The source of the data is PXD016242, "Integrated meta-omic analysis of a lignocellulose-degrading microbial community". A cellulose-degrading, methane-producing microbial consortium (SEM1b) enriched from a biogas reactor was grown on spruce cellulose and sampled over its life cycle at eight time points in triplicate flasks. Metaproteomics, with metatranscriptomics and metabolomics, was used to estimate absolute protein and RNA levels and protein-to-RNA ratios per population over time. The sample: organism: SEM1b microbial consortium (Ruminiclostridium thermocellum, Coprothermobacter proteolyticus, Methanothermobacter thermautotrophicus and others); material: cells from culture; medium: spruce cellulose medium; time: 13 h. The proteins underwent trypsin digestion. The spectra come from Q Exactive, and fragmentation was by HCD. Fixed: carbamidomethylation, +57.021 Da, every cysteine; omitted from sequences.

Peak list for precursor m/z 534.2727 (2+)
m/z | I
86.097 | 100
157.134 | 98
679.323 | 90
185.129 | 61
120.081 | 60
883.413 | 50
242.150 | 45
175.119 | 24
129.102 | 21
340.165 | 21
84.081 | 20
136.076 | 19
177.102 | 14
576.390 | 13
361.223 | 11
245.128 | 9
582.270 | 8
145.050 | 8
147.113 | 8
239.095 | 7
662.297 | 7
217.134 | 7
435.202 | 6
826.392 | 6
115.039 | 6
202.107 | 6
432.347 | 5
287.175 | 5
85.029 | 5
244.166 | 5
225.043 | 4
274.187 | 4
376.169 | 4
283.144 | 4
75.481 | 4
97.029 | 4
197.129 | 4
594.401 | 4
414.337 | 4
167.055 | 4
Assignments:
175.119: y1 +R
435.202: y3 +ME
582.270: y4 +F
679.323: y5 +P
340.165: y5²⁺
826.392: y6 +F
883.413: y7 +G
185.129: b2 +AL
242.150: b3 +G
662.297: y5-NH3
157.134: a2
217.134: int. FP-CO
245.128: int. FP
376.169: int. PFM
86.097: imm(L/I)
120.081: imm(F)
Best candidate: ALGFPFMER
Certainty: 0.99
PTMs: none
Theoretical neutral mass: 1066.5270 Da
Precursor mass error: +3.6 ppm
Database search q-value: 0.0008
Taxon: Coprothermobacter proteolyticus
Observed mass: 1066.531 Da